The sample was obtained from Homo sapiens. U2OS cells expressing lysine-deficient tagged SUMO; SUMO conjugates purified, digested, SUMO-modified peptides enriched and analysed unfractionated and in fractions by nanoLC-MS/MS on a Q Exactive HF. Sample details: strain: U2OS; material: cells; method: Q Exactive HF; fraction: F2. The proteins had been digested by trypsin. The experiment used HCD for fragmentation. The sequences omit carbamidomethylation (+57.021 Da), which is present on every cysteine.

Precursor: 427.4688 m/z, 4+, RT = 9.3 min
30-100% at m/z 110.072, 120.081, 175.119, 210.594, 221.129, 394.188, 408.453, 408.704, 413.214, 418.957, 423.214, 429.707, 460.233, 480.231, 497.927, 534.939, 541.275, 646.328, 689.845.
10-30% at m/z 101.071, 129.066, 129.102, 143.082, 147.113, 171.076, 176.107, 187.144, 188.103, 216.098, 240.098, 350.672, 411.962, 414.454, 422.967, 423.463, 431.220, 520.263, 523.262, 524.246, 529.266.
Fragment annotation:
ion	m/z
y1 +K	147.113
y3 +HE	413.214
y4 +Q	541.275
y10++	646.328
y10+++	431.220
y11++ +S	689.845
y11+++	460.233
y12+++ +L	497.927
b2 +NT	216.098
y1-H2O	129.102
y4-H2O	523.262
y4-NH3	524.246
a2	188.103
prec-H2O++++	422.967
prec-NH3++++	423.214
Imm-Q	101.071
Imm-H	110.072
prec-NH3++++ M+1	423.463
Call: NTLSHRENTLQHEK
Confidence: 90%
Alternatives: n/a
Mods: none
Molecular formula: C70H115N25O25
Calculated mass: 1705.8496 Da
Error: -2.0 ppm
Taxon: Homo sapiens
Measured neutral mass: 1705.846 Da
Residues the ladder does not order: N1-T2, H5-L10, H12-E13